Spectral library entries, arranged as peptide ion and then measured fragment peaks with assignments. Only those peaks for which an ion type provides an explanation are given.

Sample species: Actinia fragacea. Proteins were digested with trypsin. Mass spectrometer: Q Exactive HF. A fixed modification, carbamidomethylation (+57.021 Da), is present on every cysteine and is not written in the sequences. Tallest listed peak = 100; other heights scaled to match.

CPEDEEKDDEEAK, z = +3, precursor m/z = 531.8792
1207.4884 : 10 y10;
834.3818 : 9 y7;
760.2432 : 5 b6;
742.2296 : 8 b6-H2O;
717.2972 : 34 y12++;
706.2842 : 34 y6;
668.7700 : 25 y11++;
659.7655 : 21 y11-H2O++;
631.1993 : 9 b5;
604.2510 : 8 y10++;
591.2604 : 9 y5;
546.7365 : 6 y9++;
537.7294 : 10 y9-H2O++;
526.2078 : 18 parent-H2O+++ isotope;
525.8735 : 13 parent-H2O+++;
502.1568 : 12 b4;
484.1465 : 7 b4-H2O;
482.2156 : 7 y8++;
478.5337 : 11 y12+++;
476.2327 : 12 y4;
473.2109 : 15 y8-H2O++;
471.1687 : 6 internal PEDE;
417.6940 : 6 y7++;
387.1333 : 9 b3;
374.1184 : 5 internal EDE;
347.1902 : 5 y3;
342.1285 : 11 internal PED;
330.1311 : 5 internal EEA;
329.1811 : 9 y3-H2O;
258.0895 : 10 b2;
245.0762 : 10 internal ED;
230.0957 : 7 a2;
227.1018 : 7 internal PE;
227.0654 : 4 internal ED-H2O;
218.1492 : 51 y2;
217.0808 : 5 internal ED-CO;
200.1389 : 6 y2-H2O;
199.1071 : 11 internal PE-CO;
147.1124 : 38 y1;
133.0427 : 58 a1;
130.0861 : 23 y1-NH3;
129.1020 : 100 y1-H2O;
102.0550 : 32 immonium E
Posterior probability: 99%

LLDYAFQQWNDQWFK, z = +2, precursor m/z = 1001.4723
1497.6880 : 28 y11;
1426.6490 : 56 y10;
1262.5675 : 37 b10-NH3;
1151.5209 : 34 y8;
1134.4977 : 33 y8-NH3;
1023.4642 : 61 y7;
837.3849 : 44 y6;
723.3425 : 21 y5;
608.3192 : 29 y4;
591.2865 : 16 y4-NH3;
576.3015 : 14 b5;
548.3043 : 10 a5;
544.2125 : 16 internal QWND;
497.1998 : 13 internal DYAF;
480.2585 : 30 y3;
463.2159 : 32 internal LDYA;
392.1795 : 21 internal LDY;
382.1738 : 12 internal YAF;
350.1331 : 63 internal DYA;
342.2009 : 100 b3;
294.1801 : 31 y2;
227.1745 : 39 b2;
199.1798 : 58 a2;
159.0910 : 29 immonium W;
147.1123 : 27 y1;
136.0751 : 38 immonium Y;
130.0861 : 15 y1-NH3;
129.1020 : 21 y1-H2O;
120.0805 : 46 immonium F;
101.0708 : 11 immonium Q
Posterior probability: 90%

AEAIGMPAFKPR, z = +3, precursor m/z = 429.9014
903.4836 : 26 y8;
715.4215 : 100 y6;
618.3701 : 20 y5;
547.3338 : 21 y4;
452.2459 : 9 y8++;
444.2566 : 6 internal PAFK;
400.2653 : 6 y3;
358.2146 : 76 y6++;
309.6891 : 5 y5++;
272.1714 : 13 y2;
272.1232 : 14 b3;
242.1490 : 43 internal AIG;
201.0863 : 67 b2;
175.1182 : 19 y1;
173.0916 : 74 a2;
120.0806 : 46 immonium F;
104.0529 : 23 immonium M;
102.0550 : 42 immonium E
Posterior probability: 99%